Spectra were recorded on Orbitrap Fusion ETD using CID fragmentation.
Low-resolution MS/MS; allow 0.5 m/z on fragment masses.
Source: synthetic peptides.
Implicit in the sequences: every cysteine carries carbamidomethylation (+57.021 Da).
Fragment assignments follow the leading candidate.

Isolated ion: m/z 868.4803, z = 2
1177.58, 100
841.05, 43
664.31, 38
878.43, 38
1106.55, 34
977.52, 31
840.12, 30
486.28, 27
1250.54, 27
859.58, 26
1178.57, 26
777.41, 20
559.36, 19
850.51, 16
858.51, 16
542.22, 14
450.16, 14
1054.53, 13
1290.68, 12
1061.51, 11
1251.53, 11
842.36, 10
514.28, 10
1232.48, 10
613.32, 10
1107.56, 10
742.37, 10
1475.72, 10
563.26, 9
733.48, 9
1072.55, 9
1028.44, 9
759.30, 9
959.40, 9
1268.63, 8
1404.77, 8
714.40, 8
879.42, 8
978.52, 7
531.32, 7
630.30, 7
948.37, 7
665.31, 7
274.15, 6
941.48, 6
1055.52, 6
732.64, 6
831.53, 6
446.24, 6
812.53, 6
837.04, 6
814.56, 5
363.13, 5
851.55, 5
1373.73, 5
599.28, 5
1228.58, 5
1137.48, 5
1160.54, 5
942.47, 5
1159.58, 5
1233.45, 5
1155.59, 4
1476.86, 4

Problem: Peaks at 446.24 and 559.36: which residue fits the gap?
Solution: Subtraction gives 113.12, which matches the residue mass of leucine or isoleucine (L/I) (113.08).

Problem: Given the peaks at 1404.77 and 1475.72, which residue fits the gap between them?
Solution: Peak-to-peak difference 70.95; matches alanine (A), residue mass 71.04.

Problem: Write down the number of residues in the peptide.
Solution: 16 residues long.

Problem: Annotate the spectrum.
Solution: 1177.58 y11+, 664.31 y6+, 878.43 y8+, 1106.55 y10+, 977.52 y9+, 859.58 precursor-H2O++, 1178.57 y11+ M+1, 777.41 y7+, 559.36 b5+, 858.51 b8+, 542.22 b5-NH3+, 450.16 y4+, 1054.53 b10-H2O+, 1290.68 y12+, 613.32 b6-NH3+, 1107.56 y10+ M+1, 742.37 b7-NH3+, 1475.72 y14+, 563.26 y5+, 1072.55 b10+, 759.30 b7+, 959.40 b9+, 1268.63 b12-H2O+, 1404.77 y13+, 879.42 y8+ M+1, 978.52 y9+ M+1, 531.32 a5+, 630.30 b6+, 665.31 y6+ M+1, 941.48 b9-H2O+, 446.24 b4+, 363.13 y3+, 1373.73 b13+, 1160.54 y11-NH3+, 1159.58 y11-H2O+, 1155.59 b11-H2O+, 1476.86 y14+ M+1

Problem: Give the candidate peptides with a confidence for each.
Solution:
#1 LFANIAEVTITISDTK (confidence 0.99)

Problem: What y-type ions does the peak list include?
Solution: y3, y4, y5, y6, y7, y8, y9, y10, y11, y12, y13 and y14.

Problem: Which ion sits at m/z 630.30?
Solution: Ion b6+ is the peak at m/z 630.30: the first 6 residues (LFANIA), charge 1+.

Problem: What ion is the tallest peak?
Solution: Peak m/z 1177.58 -> y11+: the last 11 residues (AEVTITISDTK), charge 1+.